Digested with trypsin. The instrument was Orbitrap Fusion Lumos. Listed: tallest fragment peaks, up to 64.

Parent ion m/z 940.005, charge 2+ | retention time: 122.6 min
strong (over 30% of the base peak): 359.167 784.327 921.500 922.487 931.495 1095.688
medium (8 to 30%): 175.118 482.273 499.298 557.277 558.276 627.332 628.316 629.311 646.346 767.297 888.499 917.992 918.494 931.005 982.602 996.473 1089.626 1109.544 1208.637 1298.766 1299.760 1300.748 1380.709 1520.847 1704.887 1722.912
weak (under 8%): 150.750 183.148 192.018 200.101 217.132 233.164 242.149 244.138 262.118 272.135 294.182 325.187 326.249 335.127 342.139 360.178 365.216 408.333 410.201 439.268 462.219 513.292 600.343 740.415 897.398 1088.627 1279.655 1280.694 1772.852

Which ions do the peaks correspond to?
175.118 -> y1; 499.298 -> y4; 600.343 -> y5; 982.602 -> y9; 1095.688 -> y10; 1520.847 -> y13; 1722.912 -> y15; 244.138 -> b2; 359.167 -> b3; 784.327 -> b6; 897.398 -> b7; 996.473 -> b8; 1109.544 -> b9; 1208.637 -> b10; 1279.655 -> b11; 1380.709 -> b12; 1704.887 -> b15; 272.135 -> y2-NH3; 482.273 -> y4-NH3; 342.139 -> b3-NH3; 767.297 -> b6-NH3; 931.005 -> p-H2O++; 931.495 -> p-NH3++; 325.187 -> internal-PLN

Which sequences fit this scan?
RSDFYDIVLVATPLNR 0.99

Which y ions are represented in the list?
y1, y4, y5, y9, y10, y13 and y15.